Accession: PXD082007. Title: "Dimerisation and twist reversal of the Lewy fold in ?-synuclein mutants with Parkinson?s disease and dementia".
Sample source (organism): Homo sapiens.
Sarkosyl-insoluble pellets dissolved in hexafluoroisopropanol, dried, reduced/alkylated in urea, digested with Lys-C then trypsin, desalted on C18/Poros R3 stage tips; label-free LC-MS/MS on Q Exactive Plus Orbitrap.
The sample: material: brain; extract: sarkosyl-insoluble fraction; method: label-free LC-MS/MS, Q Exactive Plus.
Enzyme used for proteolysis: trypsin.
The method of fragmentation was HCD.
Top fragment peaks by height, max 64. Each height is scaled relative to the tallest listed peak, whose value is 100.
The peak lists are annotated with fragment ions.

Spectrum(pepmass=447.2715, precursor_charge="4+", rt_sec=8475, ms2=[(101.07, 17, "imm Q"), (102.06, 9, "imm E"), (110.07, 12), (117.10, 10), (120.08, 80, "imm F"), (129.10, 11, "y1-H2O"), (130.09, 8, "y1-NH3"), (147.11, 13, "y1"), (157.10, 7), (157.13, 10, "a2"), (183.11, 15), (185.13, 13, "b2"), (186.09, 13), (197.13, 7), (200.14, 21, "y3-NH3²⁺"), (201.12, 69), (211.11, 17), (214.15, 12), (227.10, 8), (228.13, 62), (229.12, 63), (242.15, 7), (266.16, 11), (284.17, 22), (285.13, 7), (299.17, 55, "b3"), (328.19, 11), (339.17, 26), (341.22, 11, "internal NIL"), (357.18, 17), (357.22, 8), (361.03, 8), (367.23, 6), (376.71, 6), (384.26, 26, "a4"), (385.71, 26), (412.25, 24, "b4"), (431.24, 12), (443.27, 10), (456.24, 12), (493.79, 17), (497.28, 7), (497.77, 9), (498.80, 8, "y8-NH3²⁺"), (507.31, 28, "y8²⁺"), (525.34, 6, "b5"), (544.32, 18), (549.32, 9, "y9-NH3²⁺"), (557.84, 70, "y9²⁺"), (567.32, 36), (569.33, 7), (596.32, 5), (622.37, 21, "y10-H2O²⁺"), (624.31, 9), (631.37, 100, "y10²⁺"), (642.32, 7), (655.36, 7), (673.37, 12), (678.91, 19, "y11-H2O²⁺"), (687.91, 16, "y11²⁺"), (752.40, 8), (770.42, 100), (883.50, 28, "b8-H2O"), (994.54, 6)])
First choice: LANILFTQELARRLK - 99%
Formula: C81H140N24O21
Monoisotopic mass: 1785.0625 Da
Mass error: -3.1 ppm
Matched intensity: 45%
Cleavages seen: 7 of 14
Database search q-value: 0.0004
Protein match: Retinol dehydrogenase 11 (RDH11, Q8TC12)
Order not shown by the fragments: L1-A2, Q8-L14